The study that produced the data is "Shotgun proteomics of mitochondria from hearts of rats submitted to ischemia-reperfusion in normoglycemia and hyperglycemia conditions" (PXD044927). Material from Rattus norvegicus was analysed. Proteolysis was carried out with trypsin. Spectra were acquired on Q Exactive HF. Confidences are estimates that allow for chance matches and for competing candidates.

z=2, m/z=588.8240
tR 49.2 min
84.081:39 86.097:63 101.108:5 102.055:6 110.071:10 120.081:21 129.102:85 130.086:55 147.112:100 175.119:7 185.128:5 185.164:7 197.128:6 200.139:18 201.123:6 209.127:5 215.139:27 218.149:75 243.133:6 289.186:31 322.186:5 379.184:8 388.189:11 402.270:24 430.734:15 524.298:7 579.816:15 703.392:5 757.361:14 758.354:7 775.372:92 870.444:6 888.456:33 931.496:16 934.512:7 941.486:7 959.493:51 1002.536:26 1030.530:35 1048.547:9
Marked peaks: 147.11 is y1 | 775.37 is b6 | 129.10 is y1-H2O | 218.15 is y2 | 86.10 is Imm-L/I | 130.09 is y1-NH3 | 959.49 is b8 | 84.08 is Imm-K-NH3 | 1030.53 is b9 | 888.46 is b7 | 289.19 is y3 | 215.14 is a2 | 1002.54 is a9 | 402.27 is y4 | 120.08 is Imm-F | 200.14 is y2-H2O | 931.50 is a8 | 579.82 is parent-H2O²⁺ | 757.36 is b6-H2O | 388.19 is b6²⁺ | 379.18 is b6-H2O²⁺ | 524.30 is y9²⁺ | 934.51 is y8 | 941.49 is b8-H2O | 243.13 is b2 | 201.12 is y2-NH3 | 102.06 is a1 | 870.44 is b7-H2O | 101.11 is Imm-K | 185.13 is int IA
Proposed peptide: ELFRNDIAAK [0.99]
Modifications: none; Calculated monoisotopic mass: 1175.6299 Da; Precursor mass error: +3.0 ppm; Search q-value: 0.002; Neutral mass: 1175.633 Da